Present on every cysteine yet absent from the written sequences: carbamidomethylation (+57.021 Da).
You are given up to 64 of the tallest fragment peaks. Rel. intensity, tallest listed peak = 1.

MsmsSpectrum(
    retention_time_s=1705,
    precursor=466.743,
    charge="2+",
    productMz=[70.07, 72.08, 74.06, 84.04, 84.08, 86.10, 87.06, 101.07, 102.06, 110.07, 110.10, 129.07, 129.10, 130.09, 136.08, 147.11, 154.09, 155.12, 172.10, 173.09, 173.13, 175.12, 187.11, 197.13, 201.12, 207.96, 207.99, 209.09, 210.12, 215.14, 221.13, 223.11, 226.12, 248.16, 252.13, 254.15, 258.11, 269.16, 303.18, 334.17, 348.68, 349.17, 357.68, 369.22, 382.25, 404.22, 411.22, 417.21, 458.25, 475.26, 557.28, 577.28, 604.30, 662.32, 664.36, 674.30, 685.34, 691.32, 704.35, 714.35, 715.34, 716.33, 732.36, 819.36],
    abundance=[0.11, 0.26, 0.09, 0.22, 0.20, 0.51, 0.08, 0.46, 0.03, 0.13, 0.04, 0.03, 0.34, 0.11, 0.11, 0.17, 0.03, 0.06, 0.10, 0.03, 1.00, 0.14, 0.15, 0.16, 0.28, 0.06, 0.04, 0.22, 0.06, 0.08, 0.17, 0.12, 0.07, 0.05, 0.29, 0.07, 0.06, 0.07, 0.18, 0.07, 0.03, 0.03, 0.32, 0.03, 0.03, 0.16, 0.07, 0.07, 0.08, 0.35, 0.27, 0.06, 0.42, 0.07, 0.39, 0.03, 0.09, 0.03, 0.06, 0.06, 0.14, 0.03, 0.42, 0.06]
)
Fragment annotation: 175.12: y1 | 303.18: y3 | 404.22: y4 | 475.26: y5 | 604.30: y6 | 732.36: y7 | 201.12: b2 | 714.35: y7-H2O | 715.34: y7-NH3 | 357.68: y7-H2O++ | 173.13: a2 | 129.07: int GA | 173.09: int AT | 258.11: int QE | 74.06: immonium T | 84.04: immonium E-H2O | 86.10: immonium L/I | 101.07: immonium Q | 102.06: immonium E
Possible sequences:
- SLQEATGAR	confident, 99%
PTMs: none | Formula: C37H65N13O15 | Monoisotopic mass: 931.4723 Da | Matched intensity: 50% | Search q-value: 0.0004 | Protein's organism: Amycolatopsis mediterranei | Precursor neutral mass: 931.471 Da | Stretches of unproven order: S1-L2, G7-A8

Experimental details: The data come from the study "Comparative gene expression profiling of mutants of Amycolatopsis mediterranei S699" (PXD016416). This sample is of Amycolatopsis mediterranei S699 origin. Sample details: material: cells. The peptides come from proteins digested with trypsin. Spectra from Q Exactive.